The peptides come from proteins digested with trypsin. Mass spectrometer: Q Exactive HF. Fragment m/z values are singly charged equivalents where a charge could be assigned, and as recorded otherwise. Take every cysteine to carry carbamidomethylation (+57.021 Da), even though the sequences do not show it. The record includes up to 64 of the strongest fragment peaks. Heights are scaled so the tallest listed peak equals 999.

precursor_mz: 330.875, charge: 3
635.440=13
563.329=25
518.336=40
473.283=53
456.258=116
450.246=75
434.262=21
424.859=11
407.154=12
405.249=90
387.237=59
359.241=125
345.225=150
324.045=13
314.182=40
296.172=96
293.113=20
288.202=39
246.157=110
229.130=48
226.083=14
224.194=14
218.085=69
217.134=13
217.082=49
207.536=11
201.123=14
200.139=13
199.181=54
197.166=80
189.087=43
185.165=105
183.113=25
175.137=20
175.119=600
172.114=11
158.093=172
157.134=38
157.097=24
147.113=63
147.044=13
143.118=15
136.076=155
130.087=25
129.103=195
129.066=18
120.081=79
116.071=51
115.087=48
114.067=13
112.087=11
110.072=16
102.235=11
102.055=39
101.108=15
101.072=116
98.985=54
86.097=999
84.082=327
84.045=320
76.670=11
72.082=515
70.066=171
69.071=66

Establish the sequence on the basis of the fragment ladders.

Converting the precursor at m/z 330.875 (3+) to neutral mass gives 989.603 Da.

y ions: C-terminus first, starting mass water plus a proton (19.018):
y1 175.119: +156.101 = R
y2 246.157: +71.038 = A
y3 345.225: +99.068 = V
y4 473.283: +128.058 = Q
From the last y ion to the intact peptide (MH+): 517.33 = a gap (residues unknown)

b ladder as read from the N-terminus, with a proton (1.007) as the base:
b? 405.249: +404.242 = a gap (residues unknown)
b? 518.336: +113.087 = L/I

Result: <gap 404.242>LQVAR, incomplete where a mass is shown. L stands for leucine or isoleucine, which have the same mass.

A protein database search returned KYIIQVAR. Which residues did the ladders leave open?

- KYI: calculated 404.242, observed 404.242
The whole peptide comes to 989.602 Da, against 989.603 measured.

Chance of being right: 0.98
Peaks accounted for: imm(V) 72.082 | imm(Q-NH3) 84.045 | imm(K-NH3) 84.082 | imm(L/I) 86.097 | imm(Q) 101.072 | a1 101.108 | imm(R-NH3) 112.087 | imm(Y) 136.076 | y1-NH3 158.093 | y1 175.119 | y2-NH3 229.130 | y2 246.157 | y3 345.225 | b3-H2O 387.237 | b3 405.249 | y4-NH3 456.258 | y4 473.283 | b4 518.336